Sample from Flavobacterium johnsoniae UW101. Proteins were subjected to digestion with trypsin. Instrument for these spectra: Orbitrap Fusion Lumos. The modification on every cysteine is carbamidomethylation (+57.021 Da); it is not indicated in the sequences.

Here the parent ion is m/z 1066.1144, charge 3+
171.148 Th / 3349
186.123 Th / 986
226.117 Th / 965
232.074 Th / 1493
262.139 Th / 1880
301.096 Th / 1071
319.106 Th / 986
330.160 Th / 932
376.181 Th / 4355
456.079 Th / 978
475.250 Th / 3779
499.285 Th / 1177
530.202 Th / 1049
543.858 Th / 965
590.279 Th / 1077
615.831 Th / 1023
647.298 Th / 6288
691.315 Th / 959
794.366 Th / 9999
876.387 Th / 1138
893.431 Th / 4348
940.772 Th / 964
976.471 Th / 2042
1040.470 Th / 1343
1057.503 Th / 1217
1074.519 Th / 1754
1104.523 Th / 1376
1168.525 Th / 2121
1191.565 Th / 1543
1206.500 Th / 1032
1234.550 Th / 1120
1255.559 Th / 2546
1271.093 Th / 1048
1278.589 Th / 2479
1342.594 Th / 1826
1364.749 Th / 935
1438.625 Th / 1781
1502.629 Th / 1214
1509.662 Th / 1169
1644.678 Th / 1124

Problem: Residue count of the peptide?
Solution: The peptide is 30 residues long.

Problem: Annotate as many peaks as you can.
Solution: 171.148: a2, 186.123: int. GK, 232.074: int. AC, 262.139: y2, 301.096: int. ACS-H2O, 319.106: int. ACS, 376.181: y3, 475.250: y4, 499.285: b5, 590.279: y5, 647.298: y6, 794.366: y7, 893.431: y8, 976.471: y9-CH4SO, 1040.470: y9, 1074.519: b10, 1104.523: y11-CH4SO, 1168.525: y11, 1191.565: y12-CH4SO, 1234.550: b11, 1255.559: y12, 1278.589: y13-CH4SO, 1342.594: y13, 1438.625: y14-CH4SO, 1502.629: y14, 1509.662: y15-CH4SO

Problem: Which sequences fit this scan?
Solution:
1) VVGKDEFNNACACSAACSSGAM[+15.9949]VFGDVNDK, 0.99

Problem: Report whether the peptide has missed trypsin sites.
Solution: The enzyme failed to cut after K4, giving a count of 1.

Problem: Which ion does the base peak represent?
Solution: The m/z 794.366 peak is y7, meaning the last 7 residues (FGDVNDK), charge 1+.